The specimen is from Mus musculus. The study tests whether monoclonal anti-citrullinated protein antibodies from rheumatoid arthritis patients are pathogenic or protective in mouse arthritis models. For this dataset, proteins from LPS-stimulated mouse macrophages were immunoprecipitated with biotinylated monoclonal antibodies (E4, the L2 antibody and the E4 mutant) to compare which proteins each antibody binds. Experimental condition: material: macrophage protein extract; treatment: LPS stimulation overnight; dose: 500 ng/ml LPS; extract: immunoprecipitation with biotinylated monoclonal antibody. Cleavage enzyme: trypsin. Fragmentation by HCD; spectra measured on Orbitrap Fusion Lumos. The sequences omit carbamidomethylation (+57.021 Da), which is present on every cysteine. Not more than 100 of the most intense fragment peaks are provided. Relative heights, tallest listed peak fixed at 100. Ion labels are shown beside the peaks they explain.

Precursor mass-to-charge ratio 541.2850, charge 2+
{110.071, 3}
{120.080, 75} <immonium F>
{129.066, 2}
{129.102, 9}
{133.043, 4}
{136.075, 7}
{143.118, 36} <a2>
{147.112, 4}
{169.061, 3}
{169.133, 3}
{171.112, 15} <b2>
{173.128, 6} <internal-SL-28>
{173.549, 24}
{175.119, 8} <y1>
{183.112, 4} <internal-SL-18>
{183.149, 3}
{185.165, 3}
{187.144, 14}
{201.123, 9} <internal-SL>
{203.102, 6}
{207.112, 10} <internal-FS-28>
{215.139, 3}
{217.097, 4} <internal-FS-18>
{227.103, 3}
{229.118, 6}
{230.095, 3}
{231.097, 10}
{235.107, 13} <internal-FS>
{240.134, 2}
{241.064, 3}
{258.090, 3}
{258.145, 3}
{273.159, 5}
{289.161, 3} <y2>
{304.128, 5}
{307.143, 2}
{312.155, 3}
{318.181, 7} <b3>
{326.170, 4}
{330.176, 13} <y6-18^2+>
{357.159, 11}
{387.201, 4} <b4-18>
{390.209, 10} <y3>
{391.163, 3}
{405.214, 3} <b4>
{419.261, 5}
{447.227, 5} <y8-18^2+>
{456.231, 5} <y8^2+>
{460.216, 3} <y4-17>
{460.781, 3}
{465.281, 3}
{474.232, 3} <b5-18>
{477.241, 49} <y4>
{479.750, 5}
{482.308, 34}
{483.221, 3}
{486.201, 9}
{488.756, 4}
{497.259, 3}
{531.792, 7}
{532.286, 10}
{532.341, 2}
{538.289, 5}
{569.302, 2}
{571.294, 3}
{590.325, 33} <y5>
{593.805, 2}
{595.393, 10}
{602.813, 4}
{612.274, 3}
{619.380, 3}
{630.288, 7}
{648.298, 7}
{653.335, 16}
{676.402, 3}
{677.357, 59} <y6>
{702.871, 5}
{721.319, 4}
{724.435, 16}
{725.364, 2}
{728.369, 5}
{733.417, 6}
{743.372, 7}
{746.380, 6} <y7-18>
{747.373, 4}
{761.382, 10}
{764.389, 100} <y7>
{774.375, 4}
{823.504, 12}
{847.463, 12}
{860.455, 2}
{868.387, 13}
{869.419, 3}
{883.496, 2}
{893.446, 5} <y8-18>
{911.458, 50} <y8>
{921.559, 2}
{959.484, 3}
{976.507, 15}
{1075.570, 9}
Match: GLFSSLSTNR
Confidence: confident, 99%
Close rivals: -
Theoretical neutral mass: 1080.5564 Da; Share of listed intensity explained: 55%; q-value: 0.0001; From protein: NACHT, LRR and PYD domains-containing protein 3 (Nlrp3, Q8R4B8); Protein positions: 729-738; Order not shown by the fragments: G1-L2